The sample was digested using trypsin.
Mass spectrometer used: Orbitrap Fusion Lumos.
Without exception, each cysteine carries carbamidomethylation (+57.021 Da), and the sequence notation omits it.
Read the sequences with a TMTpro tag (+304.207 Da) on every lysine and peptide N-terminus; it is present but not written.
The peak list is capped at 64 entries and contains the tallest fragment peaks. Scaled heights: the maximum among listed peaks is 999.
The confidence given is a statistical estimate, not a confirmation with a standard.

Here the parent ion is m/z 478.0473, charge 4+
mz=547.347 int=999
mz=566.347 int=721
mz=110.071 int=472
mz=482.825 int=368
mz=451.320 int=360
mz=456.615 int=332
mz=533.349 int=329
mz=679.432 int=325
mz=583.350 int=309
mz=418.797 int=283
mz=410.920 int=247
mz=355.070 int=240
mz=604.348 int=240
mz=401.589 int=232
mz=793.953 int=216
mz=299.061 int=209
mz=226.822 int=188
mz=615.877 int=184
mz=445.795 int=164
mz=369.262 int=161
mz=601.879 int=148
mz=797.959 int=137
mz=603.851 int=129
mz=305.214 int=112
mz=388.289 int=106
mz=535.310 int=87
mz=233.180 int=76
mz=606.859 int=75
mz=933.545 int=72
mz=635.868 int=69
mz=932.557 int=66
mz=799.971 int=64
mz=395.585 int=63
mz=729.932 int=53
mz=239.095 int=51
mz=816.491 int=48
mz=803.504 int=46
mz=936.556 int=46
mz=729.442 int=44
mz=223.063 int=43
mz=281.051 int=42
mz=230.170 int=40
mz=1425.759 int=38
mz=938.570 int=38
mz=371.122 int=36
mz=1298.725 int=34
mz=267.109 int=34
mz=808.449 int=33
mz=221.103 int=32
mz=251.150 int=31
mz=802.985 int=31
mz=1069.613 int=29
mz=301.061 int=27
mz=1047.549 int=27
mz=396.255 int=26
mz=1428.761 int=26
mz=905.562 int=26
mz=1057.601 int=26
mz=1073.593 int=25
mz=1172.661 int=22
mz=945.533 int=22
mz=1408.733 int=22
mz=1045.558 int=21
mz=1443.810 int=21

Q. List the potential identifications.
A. KVQEHLN[+0.9840]K (99%)

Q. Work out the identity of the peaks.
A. y1 451.320, y2 566.347, y3 679.432, y4 816.491, y5 945.533, y6 1073.593, y7 1172.661, b1^2 369.262, b2^2 418.797, b3^2 482.825, b4^2 547.347, b5^2 615.877, b5^3 410.920, b7^2 729.932, int(HL) 251.150, int(EH) 267.109, imm. H 110.071, cleaved tag 305.214

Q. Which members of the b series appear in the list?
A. b1, b2, b3, b4, b5 and b7.

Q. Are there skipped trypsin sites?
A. Count: 1. Location: after K1.

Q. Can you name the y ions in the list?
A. y1, y2, y3, y4, y5, y6 and y7.

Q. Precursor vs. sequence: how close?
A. Calculated m/z 478.0476 implies an error of -0.7 ppm.